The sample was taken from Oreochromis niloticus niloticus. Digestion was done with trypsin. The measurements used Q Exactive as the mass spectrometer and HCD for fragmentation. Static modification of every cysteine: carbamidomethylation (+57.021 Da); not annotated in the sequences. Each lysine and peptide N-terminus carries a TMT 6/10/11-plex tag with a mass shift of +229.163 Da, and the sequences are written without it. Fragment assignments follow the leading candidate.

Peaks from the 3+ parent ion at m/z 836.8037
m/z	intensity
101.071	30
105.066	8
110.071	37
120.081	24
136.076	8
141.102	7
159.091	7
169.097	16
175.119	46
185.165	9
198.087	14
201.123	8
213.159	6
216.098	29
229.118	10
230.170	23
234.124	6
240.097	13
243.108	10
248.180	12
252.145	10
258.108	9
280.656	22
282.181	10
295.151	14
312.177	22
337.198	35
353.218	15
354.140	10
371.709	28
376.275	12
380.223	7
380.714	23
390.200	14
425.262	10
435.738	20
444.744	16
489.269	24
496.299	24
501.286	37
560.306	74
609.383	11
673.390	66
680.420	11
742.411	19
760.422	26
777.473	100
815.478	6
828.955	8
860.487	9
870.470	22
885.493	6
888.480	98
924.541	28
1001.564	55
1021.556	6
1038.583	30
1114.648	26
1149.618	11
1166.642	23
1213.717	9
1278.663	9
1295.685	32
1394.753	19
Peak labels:
y1	175.119
y2	312.177
y3	425.262
y4	496.299
y5	609.383
y6	680.420
y7	777.473
y8	924.541
y9	1038.583
y10	1166.642
y11	1295.685
y12	1394.753
b1	390.200
b2	489.269
b3	560.306
b4	673.390
b5	760.422
b6	888.480
b7	1001.564
b8	1114.648
b9	1213.717
y2-17	295.151
y9-17	1021.556
y10-17	1149.618
y11-17	1278.663
b5-18	742.411
b6-18	870.470
a6	860.487
internal PA-28	141.102
internal PA	169.097
internal LV-28	185.165
internal SQ-18	198.087
internal LS	201.123
internal LV	213.159
internal SQ	216.098
internal VE	229.118
internal EQ-18	240.097
internal QN	243.108
internal EQ	258.108
internal PAI	282.181
internal PAIA	353.218
Imm-Q	101.071
Imm-H	110.071
Imm-F	120.081
tag ion	230.170
Sequences that fit:
#1 CVALSQLLVEQNFPAIAIHR | confident, 99%
Chemical formula: C110[13C]4H187N30[15N]O30S
Calculated mass: 2507.3885 Da
Error: +0.3 ppm
Matched intensity: 80%
Cleavages seen: 19 of 19
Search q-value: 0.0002